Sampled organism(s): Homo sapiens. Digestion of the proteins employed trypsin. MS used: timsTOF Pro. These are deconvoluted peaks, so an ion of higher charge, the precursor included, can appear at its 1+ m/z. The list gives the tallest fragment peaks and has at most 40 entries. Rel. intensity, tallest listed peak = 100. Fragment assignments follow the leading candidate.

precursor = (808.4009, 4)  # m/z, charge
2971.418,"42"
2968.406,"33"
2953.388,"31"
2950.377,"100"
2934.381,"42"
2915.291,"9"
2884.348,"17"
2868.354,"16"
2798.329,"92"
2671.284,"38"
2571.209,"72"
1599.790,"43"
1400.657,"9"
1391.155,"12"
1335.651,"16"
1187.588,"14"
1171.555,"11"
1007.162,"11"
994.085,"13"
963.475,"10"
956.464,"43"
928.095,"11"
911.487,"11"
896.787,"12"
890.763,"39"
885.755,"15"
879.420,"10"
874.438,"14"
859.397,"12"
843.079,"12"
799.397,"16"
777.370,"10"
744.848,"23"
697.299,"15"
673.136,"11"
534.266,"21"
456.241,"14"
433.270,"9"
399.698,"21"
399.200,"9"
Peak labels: b24 at 2798.33 | b22 at 2571.21 | b14 at 1599.79 | b23+++ at 890.76 | b26-H2O at 2968.41 | b23++ at 1335.65 | b25-NH3 at 2868.35 | b24-NH3++ at 1391.16 | b20++ at 1171.56 | y4 at 433.27 | b7++ at 399.20
Sequence: YGVKPHDIFEANDLFENTNHTQVQSTLL
Chance of being right: 60%
Could also be: none of these - 40%